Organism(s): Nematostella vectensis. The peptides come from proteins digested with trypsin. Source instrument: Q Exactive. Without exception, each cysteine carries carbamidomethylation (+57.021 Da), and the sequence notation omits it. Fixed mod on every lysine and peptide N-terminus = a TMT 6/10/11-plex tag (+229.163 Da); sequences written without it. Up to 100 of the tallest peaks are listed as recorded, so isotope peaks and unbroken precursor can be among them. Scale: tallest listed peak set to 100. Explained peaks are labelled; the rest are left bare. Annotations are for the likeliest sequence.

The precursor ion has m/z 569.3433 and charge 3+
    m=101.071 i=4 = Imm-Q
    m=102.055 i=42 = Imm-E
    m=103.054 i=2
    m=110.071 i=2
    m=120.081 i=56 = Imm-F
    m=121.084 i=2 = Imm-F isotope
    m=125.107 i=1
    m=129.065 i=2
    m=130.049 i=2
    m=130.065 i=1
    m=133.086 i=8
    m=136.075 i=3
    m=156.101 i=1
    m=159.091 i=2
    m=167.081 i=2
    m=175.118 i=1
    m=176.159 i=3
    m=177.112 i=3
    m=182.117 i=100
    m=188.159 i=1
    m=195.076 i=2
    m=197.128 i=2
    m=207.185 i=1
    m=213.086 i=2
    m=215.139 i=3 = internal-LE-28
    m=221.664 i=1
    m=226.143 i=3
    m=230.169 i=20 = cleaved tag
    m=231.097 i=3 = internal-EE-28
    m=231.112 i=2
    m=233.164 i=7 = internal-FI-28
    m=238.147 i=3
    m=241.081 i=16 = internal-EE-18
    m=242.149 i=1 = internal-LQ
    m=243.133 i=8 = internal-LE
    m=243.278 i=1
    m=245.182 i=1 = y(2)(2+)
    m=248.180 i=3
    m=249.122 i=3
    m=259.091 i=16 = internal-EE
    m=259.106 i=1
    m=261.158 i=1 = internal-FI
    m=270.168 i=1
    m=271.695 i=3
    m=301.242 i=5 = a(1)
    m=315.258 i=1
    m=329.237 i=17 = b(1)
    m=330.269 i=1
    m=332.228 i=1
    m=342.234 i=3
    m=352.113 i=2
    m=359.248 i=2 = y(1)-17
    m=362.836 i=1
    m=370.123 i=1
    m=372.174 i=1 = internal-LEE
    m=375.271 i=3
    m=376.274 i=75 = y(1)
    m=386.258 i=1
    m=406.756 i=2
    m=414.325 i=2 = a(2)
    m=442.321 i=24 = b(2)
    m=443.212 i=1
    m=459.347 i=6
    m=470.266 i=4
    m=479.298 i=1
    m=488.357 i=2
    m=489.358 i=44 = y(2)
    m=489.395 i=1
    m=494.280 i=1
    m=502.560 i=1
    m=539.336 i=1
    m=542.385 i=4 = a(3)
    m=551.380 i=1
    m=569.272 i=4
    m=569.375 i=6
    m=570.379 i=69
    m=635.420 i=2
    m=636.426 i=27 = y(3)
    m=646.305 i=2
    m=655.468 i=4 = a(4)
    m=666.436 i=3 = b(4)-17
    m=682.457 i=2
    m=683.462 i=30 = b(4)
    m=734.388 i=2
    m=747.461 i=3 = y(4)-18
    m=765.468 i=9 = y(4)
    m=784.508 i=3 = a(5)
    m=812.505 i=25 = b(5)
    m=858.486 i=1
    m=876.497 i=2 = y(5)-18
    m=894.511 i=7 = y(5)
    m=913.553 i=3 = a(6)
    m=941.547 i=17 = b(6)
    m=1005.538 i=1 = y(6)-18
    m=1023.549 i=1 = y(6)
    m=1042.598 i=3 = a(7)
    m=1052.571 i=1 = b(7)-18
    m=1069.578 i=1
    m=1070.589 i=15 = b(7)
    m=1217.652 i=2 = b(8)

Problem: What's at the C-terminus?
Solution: Lysine, symbol K.

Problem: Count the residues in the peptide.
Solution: Number of residues: 10.

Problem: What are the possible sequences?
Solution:
  VLQLEEEFIK, almost certain, 99%